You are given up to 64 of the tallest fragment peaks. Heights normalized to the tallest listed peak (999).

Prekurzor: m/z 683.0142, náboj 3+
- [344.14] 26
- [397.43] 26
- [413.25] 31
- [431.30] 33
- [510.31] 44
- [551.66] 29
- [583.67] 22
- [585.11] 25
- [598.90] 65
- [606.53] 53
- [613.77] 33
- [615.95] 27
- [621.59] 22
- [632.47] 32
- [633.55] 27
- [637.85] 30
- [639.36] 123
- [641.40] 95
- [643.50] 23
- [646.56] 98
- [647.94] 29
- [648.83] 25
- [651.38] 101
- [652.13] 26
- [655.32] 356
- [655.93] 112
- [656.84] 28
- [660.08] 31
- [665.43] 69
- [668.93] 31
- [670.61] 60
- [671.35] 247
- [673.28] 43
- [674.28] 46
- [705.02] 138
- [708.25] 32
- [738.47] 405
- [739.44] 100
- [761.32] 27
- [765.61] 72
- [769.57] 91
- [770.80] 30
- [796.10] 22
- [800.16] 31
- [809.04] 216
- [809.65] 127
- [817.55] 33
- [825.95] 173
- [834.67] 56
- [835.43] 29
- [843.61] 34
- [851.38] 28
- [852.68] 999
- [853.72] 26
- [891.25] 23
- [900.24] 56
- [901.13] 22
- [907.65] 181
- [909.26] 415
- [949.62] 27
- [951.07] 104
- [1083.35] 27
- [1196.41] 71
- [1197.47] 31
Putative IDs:
1. DDLSSDIAEHLIVELYSK - firm
Monoisotopic mass: 2046.0157 Da
Intensity explained: 68%
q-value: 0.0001
Measured neutral mass: 2046.021 Da
Fragment annotation:
344.14 b3
413.25 b4-H2O
431.30 b4
510.31 y4
598.90 b11++
615.95 y10++
639.36 y5
646.56 b12-H2O++
651.38 y11++
655.32 b12++
705.02 b13++
738.47 y6
739.44 y6 13C
765.61 y13++
769.57 b14++
809.04 y14++
825.95 b15++
851.38 y7
852.68 y15++
907.65 b16++
909.26 y16++
951.07 b17++
1083.35 b10

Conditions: The study covers Bathymodiolus thermophilus and Bathymodiolus azoricus. The sample: material: gill tissue. Protein digestion was performed with trypsin. The fragment scans are low resolution (about ±0.5 m/z).